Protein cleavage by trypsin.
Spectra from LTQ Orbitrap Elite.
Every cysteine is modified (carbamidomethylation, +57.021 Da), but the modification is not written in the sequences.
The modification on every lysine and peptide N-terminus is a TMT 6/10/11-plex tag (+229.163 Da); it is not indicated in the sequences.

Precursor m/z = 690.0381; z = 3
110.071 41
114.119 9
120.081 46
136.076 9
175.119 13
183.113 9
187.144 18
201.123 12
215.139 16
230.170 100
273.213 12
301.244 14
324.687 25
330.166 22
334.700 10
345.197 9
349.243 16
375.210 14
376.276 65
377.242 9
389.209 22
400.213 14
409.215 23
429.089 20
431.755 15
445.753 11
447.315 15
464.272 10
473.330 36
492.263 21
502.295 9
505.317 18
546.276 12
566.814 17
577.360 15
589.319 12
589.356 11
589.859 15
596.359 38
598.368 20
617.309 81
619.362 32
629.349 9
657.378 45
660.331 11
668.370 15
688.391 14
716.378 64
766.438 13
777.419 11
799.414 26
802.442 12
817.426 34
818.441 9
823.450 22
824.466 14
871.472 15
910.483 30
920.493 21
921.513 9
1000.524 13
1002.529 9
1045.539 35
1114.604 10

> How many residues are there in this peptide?
It contains 16 residues.

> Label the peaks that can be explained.
* 376.276 = y1 +K
* 505.317 = y2 +E
* 619.362 = y3 +N
* 823.450 = y5 +GF
* 910.483 = y6 +S
* 345.197 = b1 +D
* 546.276 = b4 +GGS
* 617.309 = b5 +A
* 716.378 = b6 +V
* 817.426 = b7 +T
* 1045.539 = b9 +ID
* 799.414 = b7-H2O
* 589.319 = a5
* 330.166 = int. TID
* 120.081 = imm. F
* 230.170 = tag ion

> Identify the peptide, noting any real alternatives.
DGGSAVTIDLSGFNEK
Match probability: 0.99